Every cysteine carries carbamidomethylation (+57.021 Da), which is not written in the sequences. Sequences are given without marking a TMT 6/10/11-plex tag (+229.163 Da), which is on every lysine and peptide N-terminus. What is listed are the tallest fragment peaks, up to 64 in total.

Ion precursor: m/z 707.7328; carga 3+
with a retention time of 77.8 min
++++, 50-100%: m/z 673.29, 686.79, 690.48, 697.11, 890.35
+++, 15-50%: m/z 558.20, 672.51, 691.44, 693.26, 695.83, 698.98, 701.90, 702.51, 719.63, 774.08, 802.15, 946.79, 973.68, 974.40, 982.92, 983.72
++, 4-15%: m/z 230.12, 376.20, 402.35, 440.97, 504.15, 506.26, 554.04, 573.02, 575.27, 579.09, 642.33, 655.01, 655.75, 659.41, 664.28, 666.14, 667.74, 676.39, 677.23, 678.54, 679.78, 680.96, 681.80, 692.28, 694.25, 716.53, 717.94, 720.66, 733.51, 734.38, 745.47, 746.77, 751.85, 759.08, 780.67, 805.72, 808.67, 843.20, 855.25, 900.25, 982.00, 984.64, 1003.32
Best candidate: LYLAPLTTCGNLPFRR 99%
Monoisotopic mass: 2120.1768 Da | Precursor mass error: -0.1 ppm | Source protein: tRNA-dihydrouridine(47) synthase [NAD(P)(+)]-like (Dus3l, Q91XI1) | Protein's organism: Mus musculus
Marked peaks:
- b2, 506.26
- y4, 575.27
- y11++, 667.74
- b4-H2O, 672.51
- b4, 690.48
- b4 iso1, 691.44
- precursor-H2O+++, 701.90
- y12++, 716.53
- y13++, 751.85
- b12++, 774.08
- y14++, 808.67
- y15++, 890.35
- b15++, 974.40

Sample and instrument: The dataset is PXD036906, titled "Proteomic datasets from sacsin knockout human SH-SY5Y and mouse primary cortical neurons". The analysed material came from Mus musculus. Proteolysis: trypsin. Spectra were acquired by CID fragmentation. Fragment tolerance: 0.5 m/z.